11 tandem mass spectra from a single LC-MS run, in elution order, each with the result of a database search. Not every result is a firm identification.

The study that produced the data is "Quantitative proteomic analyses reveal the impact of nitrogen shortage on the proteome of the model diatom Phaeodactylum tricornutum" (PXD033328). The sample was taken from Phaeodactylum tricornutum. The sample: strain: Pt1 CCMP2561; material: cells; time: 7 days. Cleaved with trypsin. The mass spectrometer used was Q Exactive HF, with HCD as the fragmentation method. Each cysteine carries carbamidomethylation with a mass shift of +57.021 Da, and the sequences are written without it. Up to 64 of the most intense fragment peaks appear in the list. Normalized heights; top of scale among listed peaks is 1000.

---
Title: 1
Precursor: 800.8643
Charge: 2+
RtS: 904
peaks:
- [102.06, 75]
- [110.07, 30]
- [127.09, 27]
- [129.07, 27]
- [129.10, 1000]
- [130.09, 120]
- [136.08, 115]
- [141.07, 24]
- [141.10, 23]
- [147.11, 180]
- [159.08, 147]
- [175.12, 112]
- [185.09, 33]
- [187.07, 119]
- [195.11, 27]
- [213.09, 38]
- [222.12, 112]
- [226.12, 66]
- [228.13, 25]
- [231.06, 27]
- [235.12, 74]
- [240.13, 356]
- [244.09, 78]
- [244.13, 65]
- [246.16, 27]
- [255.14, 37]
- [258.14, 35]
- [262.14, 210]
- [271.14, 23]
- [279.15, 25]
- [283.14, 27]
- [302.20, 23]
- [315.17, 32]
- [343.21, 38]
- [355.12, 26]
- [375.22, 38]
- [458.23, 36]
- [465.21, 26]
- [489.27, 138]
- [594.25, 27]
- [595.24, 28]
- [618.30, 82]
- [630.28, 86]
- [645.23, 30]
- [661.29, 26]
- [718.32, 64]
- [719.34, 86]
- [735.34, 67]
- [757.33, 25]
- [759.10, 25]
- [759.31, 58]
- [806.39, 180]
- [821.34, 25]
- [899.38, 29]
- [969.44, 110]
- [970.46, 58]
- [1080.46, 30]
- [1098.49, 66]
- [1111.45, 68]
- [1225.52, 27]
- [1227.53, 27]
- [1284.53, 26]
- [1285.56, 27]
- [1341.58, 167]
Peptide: EKGGEEYSTENLDK via the M+2 peak - confident, 99%
Annotated peaks:
mz,ion
102.06,a(1)
129.10,y(1)-H2O
130.09,y(1)-NH3
136.08,imm(Y)
147.11,y(1)
159.08,internal GE-CO
187.07,internal GE
228.13,internal NL
240.13,b(2)-H2O
244.09,internal EN
244.13,y(2)-H2O
258.14,b(2)
262.14,y(2)
315.17,b(3)
375.22,y(3)
489.27,y(4)
618.30,y(5)
735.34,y(13)++
806.39,y(7)
969.44,y(8)
1098.49,y(9)
1227.53,y(10)
1341.58,y(12)

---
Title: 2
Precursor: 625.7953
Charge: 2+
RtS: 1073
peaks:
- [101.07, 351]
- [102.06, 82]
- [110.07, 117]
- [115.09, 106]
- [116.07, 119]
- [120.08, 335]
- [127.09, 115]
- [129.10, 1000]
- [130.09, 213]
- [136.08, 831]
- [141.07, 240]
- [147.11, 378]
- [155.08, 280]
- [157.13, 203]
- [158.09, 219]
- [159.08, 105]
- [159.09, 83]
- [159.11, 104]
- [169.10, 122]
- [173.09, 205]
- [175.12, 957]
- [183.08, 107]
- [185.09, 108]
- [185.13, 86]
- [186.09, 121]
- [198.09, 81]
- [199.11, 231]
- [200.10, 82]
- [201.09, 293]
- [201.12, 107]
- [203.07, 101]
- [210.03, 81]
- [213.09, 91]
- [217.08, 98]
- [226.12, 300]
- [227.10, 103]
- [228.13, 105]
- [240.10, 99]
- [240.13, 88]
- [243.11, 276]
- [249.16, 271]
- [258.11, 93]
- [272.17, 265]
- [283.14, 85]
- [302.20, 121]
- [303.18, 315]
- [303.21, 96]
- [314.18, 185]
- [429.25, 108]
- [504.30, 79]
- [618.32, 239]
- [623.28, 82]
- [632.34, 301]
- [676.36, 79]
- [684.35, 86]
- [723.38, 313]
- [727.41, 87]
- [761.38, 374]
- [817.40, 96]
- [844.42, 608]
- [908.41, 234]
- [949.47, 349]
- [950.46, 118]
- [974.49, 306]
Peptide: GGAGVM[Oxidation]ESLEQR via the M+1 peak - confident, 99%
Annotated peaks:
mz,ion
101.07,imm(Q)
102.06,imm(E)
158.09,a(3)
175.12,y(1)
186.09,b(3)
228.13,internal AGV
243.11,b(4)
303.18,y(2)
632.34,y(5)
761.38,y(6)
844.42,y(7)-CH4SO
908.41,y(7)

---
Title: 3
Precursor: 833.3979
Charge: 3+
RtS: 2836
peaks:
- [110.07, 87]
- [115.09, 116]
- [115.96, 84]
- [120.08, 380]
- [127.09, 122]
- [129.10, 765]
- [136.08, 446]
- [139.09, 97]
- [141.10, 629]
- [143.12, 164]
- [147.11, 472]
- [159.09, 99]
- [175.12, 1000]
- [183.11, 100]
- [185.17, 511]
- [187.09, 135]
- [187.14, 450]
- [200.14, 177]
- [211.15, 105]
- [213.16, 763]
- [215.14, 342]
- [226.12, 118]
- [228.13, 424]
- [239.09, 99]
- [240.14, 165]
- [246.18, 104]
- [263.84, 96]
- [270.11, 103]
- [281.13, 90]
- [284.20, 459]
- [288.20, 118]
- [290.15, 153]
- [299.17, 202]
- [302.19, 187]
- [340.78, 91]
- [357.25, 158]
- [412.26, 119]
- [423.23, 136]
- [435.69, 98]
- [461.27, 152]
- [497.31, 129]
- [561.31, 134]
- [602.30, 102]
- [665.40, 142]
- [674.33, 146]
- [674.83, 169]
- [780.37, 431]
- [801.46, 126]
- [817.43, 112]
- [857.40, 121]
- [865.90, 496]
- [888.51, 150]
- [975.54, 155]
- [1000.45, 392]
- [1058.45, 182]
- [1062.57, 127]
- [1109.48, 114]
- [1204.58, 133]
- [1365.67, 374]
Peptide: IVAVDGPDGNPDGSTGEDLREIDR via the M+1 peak - probable, 90%
Annotated peaks:
mz,ion
175.12,y(1)
185.17,a(2)
213.16,b(2)
270.11,internal DGP
284.20,b(3)
290.15,y(2)
602.30,y(10)++
674.33,y(12)++
674.83,y(12)++ isotope
780.37,y(14)++
801.46,y(6)
857.40,y(16)-NH3++
865.90,y(16)++
1000.45,y(19)++

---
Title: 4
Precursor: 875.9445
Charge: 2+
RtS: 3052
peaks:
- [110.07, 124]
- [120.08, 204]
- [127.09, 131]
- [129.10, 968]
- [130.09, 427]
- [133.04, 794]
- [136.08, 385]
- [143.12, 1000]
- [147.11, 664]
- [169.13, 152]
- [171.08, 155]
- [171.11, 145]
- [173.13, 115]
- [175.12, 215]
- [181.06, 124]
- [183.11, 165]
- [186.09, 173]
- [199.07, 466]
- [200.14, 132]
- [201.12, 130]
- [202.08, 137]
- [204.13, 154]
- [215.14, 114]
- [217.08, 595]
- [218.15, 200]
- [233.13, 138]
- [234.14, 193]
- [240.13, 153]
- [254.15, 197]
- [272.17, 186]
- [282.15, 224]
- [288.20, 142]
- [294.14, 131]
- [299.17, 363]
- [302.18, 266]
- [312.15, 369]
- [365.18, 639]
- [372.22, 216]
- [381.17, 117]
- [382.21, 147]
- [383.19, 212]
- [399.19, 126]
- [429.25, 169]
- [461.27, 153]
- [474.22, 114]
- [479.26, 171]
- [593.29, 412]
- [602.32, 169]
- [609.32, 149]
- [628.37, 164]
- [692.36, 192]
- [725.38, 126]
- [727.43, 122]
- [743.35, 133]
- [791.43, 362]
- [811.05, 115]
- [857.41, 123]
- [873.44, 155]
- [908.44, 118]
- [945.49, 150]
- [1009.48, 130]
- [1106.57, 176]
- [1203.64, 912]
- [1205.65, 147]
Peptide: QGITM[Oxidation]PPGNLTYNISK via the M+1 peak - confident, 99%
Annotated peaks:
mz,ion
129.10,y(1)-H2O
130.09,y(1)-NH3
136.08,imm(Y)
147.11,y(1)
186.09,b(2)
234.14,y(2)
282.15,b(3)-NH3
299.17,b(3)
382.21,b(4)-H2O
383.19,b(4)-NH3
461.27,y(4)
479.26,internal PPGNL
602.32,y(11)++
725.38,y(6)
1106.57,y(10)
1203.64,y(11)

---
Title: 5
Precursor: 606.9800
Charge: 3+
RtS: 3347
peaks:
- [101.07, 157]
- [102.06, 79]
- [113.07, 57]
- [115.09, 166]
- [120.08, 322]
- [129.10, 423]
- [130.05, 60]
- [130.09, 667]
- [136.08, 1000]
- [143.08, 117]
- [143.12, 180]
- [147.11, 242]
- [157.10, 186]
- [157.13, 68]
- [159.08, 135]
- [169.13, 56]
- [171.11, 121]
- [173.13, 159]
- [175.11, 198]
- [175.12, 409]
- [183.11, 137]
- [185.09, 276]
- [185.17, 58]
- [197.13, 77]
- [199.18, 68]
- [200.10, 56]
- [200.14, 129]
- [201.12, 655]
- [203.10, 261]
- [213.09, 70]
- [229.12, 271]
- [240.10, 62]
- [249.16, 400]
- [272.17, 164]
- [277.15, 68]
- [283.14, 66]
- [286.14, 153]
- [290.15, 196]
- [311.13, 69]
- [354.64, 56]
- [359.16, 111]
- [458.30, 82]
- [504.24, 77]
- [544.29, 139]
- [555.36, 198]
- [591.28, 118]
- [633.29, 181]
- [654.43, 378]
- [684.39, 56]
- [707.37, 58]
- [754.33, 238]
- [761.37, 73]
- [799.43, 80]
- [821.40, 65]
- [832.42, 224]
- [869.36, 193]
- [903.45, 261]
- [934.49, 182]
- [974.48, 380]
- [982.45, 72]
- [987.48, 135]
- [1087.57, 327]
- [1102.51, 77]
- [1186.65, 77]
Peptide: TTTEQAVIAAAKEEAER via the M+1 peak - confident, 99%
Annotated peaks:
mz,ion
101.07,imm(Q)
102.06,imm(E)
175.11,a(2)
175.12,y(1)
185.09,b(2)-H2O
203.10,b(2)
286.14,b(3)-H2O
359.16,internal TEQ
504.24,y(4)
544.29,y(10)++
633.29,y(5)
761.37,y(6)
832.42,y(7)
903.45,y(8)
974.48,y(9)
1087.57,y(10)
1186.65,y(11)

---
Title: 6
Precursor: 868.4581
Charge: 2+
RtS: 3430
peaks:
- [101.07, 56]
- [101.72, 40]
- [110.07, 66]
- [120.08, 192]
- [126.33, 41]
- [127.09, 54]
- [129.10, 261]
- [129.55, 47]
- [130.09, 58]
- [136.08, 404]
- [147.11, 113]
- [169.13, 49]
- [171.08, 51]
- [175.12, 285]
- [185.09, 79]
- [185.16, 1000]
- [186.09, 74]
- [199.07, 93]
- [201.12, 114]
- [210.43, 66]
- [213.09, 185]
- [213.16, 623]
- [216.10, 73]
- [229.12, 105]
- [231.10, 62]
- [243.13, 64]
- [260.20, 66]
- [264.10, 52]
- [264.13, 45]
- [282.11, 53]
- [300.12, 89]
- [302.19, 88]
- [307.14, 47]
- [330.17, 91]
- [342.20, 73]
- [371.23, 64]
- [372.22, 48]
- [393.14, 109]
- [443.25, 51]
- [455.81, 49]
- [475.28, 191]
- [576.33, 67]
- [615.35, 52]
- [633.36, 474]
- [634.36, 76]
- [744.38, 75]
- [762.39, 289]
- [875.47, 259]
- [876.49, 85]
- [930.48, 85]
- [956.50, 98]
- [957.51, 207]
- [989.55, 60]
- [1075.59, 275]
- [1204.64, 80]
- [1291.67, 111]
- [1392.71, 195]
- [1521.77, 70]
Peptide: IVETSESLIEGTSQLK via the M+2 peak - probable, 90%
Annotated peaks:
mz,ion
101.07,imm(Q)
129.10,y(1)-H2O
130.09,y(1)-NH3
147.11,y(1)
185.16,a(2)
201.12,internal SL
213.09,internal ET-H2O
213.16,b(2)
216.10,internal SQ
229.12,internal VE
231.10,internal ET
243.13,internal IE
260.20,y(2)
330.17,internal VET
342.20,b(3)
371.23,y(3)-NH3
443.25,b(4)
475.28,y(4)
576.33,y(5)
615.35,y(6)-H2O
633.36,y(6)
744.38,y(7)-H2O
762.39,y(7)
875.47,y(8)
1075.59,y(10)
1204.64,y(11)
1291.67,y(12)
1392.71,y(13)
1521.77,y(14)

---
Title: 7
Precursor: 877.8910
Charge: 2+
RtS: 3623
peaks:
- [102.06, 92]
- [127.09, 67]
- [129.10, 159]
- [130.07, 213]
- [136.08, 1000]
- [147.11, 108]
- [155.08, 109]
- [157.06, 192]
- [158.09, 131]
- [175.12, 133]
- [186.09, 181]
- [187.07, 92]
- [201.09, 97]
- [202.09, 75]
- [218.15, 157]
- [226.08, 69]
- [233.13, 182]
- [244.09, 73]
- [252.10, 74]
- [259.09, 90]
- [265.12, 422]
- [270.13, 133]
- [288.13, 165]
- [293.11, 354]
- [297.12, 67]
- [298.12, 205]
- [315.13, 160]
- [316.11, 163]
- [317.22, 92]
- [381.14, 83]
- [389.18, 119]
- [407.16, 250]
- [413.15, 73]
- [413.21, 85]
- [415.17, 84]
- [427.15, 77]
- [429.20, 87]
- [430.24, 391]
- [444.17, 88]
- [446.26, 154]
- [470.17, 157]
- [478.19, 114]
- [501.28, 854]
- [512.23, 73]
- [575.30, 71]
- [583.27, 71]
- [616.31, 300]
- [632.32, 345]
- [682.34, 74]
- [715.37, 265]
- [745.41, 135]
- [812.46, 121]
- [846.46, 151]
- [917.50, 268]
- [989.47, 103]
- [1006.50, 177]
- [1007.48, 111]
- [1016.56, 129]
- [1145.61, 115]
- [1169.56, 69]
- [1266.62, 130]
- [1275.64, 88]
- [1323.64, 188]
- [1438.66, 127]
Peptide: EWDGPYQYVDAPTGR via the M+1 peak - confident, 99%
Annotated peaks:
mz,ion
102.06,a(1)
127.09,internal GP-CO
136.08,imm(Y)
155.08,internal GP
158.09,y(1)-NH3
175.12,y(1)
187.07,internal DA
288.13,a(2)
298.12,b(2)-H2O
389.18,internal PYQ
413.15,b(3)-H2O
413.21,y(4)-NH3
430.24,y(4)
470.17,b(4)-H2O
501.28,y(5)
616.31,y(6)
715.37,y(7)
989.47,y(9)-NH3
1006.50,y(9)
1169.56,y(10)
1266.62,y(11)
1323.64,y(12)
1438.66,y(13)

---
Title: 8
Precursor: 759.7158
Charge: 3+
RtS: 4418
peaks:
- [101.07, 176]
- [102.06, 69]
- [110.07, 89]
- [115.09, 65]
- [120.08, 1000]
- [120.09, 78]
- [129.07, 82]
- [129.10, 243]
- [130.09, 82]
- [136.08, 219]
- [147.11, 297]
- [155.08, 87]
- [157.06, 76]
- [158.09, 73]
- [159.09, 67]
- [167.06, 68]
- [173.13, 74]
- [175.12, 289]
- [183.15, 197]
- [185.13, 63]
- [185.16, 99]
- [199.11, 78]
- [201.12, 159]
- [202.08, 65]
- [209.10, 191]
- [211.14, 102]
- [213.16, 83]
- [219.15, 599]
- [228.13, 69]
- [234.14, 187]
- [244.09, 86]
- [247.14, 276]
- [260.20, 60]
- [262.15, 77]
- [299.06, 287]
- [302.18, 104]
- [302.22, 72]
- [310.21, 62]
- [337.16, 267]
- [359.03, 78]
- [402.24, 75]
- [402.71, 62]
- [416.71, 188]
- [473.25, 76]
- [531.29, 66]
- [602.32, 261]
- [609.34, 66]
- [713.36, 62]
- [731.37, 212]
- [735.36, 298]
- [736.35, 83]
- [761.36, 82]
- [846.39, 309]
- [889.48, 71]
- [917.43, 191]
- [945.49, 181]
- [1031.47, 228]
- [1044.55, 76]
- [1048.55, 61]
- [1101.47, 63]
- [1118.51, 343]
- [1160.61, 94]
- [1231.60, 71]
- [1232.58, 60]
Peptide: AHQPGPFPIVLSNADEAELNR via the M+2 peak - probable, 90%
Annotated peaks:
mz,ion
101.07,imm(Q)
102.06,imm(E)
110.07,imm(H)
120.08,imm(F)
155.08,internal PG
158.09,y(1)-NH3
173.13,internal LS-CO
175.12,y(1)
183.15,internal PI-CO
185.16,internal IV-CO
201.12,internal LS
202.08,internal SN
209.10,b(2)
211.14,internal PI
213.16,internal IV
228.13,internal LN
310.21,internal PIV
337.16,b(3)
402.24,y(3)
416.71,b(8)++
473.25,b(9)++
531.29,y(4)
602.32,y(5)
609.34,internal PGPFPI
713.36,y(6)-H2O
731.37,y(6)
735.36,b(7)
846.39,y(7)
917.43,y(8)
945.49,b(9)
1031.47,y(9)
1044.55,b(10)
1101.47,y(10)-NH3
1118.51,y(10)
1231.60,y(11)

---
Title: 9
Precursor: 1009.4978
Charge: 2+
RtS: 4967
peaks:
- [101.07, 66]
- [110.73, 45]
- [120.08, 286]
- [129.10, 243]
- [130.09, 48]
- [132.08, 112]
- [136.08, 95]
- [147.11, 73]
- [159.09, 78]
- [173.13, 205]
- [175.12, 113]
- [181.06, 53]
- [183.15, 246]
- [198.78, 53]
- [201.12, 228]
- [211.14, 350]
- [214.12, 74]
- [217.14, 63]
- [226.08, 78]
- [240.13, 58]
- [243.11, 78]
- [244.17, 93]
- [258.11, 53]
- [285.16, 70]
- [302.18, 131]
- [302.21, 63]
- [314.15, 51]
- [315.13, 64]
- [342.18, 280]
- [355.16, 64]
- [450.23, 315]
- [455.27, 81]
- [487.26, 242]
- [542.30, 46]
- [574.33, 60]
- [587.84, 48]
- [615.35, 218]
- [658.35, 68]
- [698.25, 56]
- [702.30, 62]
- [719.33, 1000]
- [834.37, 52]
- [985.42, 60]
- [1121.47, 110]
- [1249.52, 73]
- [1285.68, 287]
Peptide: SIIPIMLQSEADPGDSSTR via the M+1 peak - probable, 90%
Annotated peaks:
mz,ion
101.07,imm(Q)
173.13,a(2)
175.12,y(1)
201.12,b(2)
342.18,internal PIM
450.23,y(4)
455.27,internal IPIM
702.30,y(7)-NH3
719.33,y(7)
1121.47,y(11)
1249.52,y(12)

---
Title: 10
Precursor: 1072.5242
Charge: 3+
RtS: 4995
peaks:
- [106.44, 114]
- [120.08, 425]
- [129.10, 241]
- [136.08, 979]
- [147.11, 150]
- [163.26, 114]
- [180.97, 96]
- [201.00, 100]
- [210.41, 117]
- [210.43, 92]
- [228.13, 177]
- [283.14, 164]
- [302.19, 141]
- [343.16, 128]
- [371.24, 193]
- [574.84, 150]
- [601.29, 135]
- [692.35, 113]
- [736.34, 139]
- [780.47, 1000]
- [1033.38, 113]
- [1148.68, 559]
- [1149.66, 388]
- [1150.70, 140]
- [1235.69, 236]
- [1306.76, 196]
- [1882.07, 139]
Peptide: YFDNLEQSVAYNEADFASPTAVPSPKPVR via the M+3 peak - possible, 50%
Annotated peaks:
mz,ion
120.08,imm(F)
136.08,imm(Y)
228.13,internal NL
283.14,a(2)
343.16,internal DNL
371.24,y(3)
574.84,y(11)++
780.47,y(7)
1148.68,y(11)
1235.69,y(12)
1306.76,y(13)

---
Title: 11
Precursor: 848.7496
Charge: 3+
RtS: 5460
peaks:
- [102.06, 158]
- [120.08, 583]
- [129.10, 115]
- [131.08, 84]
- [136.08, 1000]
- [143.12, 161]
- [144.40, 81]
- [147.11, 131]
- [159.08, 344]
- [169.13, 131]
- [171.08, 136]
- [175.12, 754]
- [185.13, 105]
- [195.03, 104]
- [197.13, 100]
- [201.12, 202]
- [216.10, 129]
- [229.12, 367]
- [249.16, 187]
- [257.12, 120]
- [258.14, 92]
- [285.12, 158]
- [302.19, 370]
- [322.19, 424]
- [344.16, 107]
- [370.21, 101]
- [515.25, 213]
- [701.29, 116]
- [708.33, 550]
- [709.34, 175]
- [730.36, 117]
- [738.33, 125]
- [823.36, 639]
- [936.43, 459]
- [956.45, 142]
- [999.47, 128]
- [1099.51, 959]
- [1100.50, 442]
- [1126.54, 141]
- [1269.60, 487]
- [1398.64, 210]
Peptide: SASGIASVASTNVEGIYLDQEEFR via the M+1 peak - probable, 90%
Annotated peaks:
mz,ion
102.06,imm(E)
120.08,imm(F)
131.08,a(2)
136.08,imm(Y)
159.08,b(2)
175.12,y(1)
185.13,internal IA
201.12,internal VE-CO
216.10,internal TN
229.12,internal VE
258.14,internal SGI
285.12,b(4)-H2O
322.19,y(2)
708.33,y(5)
823.36,y(6)
936.43,y(7)
1099.51,y(8)
1269.60,y(10)
1398.64,y(11)